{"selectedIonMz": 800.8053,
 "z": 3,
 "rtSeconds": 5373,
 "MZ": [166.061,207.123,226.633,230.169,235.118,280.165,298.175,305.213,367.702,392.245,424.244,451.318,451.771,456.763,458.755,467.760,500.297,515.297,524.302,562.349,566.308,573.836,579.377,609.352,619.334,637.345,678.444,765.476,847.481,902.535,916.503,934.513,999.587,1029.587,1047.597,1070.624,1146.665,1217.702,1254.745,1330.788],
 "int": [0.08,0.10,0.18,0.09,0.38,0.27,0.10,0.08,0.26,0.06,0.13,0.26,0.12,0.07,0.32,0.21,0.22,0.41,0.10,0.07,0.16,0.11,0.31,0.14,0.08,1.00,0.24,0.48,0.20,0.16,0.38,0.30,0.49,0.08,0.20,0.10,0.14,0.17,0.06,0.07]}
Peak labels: [(451.318, "y1 +K[+304.2071]"), (579.377, "y2 +Q"), (678.444, "y3 +V"), (765.476, "y4 +S"), (902.535, "y5 +H"), (451.771, "y5²⁺"), (999.587, "y6 +P"), (500.297, "y6²⁺"), (1070.624, "y7 +A"), (1254.745, "y9 +AL"), (392.245, "b1 +[+304.2071]-S"), (566.308, "b3 +SS"), (637.345, "b4 +A"), (847.481, "b6 +PL"), (934.513, "b7 +S"), (1047.597, "b8 +L"), (1146.665, "b9 +V"), (1217.702, "b10 +A"), (1330.788, "b11 +L"), (562.349, "y2-NH3"), (619.334, "b4-H2O"), (916.503, "b7-H2O"), (1029.587, "b8-H2O"), (609.352, "a4"), (207.123, "int. PH-CO"), (235.118, "int. PH"), (280.165, "int. PLS-H2O"), (298.175, "int. PLS"), (305.213, "intact tag")]
Top hit: [+304.2071]-SSSAPLSLVALAPHSVQK[+304.2071] [confident, 99%]
Chemical formula: C95[13C]14H184N24[15N]4O31 | Intensity explained: 77% | Bond coverage: 15 of 17

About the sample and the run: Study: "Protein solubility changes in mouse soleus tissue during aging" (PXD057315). Sample: Mus musculus. Proteins were cut into peptides with trypsin. How were the spectra acquired? On Orbitrap Exploris 480, using HCD.